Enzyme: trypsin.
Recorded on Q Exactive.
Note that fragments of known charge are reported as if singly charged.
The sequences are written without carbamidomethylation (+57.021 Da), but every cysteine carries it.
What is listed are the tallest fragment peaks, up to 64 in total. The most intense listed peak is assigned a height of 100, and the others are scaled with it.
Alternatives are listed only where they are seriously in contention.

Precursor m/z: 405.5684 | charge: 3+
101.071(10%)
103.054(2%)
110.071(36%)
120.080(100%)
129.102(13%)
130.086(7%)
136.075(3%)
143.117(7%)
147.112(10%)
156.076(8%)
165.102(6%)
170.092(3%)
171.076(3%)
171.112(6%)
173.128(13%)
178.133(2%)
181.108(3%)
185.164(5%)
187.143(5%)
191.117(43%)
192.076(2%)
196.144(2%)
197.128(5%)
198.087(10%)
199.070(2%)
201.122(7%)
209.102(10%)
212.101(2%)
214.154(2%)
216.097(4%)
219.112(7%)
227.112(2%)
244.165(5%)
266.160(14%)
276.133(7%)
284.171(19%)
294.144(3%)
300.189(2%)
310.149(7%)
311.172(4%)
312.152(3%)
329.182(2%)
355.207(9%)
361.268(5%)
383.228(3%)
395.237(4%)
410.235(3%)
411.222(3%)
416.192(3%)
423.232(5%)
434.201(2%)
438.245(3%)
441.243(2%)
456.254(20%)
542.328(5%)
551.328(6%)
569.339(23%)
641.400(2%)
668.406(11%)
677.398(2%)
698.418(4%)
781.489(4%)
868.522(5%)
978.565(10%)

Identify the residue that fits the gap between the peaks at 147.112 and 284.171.
The separation is 137.059, consistent with histidine (H) at residue mass 137.059.

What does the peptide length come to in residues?
It has 11 residues.

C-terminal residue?
K, lysine.

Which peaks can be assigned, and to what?
101.071 → immonium Q
110.071 → immonium H
120.080 → immonium F
129.102 → y1-H2O
130.086 → y1-NH3
147.112 → y1
173.128 → SL-CO internal
181.108 → AH-CO internal
191.117 → a2
198.087 → QS-H2O internal
201.122 → SL internal
209.102 → AH internal
216.097 → QS internal
219.112 → b2
266.160 → y2-H2O
276.133 → FQ internal
284.171 → y2
300.189 → SLV internal
310.149 → TAH internal
311.172 → QSL-H2O internal
329.182 → QSL internal
355.207 → y3
416.192 → b4-H2O
423.232 → LTAH internal
434.201 → b4
438.245 → y4-H2O
456.254 → y4
551.328 → y5-H2O
569.339 → y5
668.406 → y6
781.489 → y7
868.522 → y8
978.565 → y9-H2O

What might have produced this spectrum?
- AFQSLVLTAHK, 99%

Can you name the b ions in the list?
b2 and b4.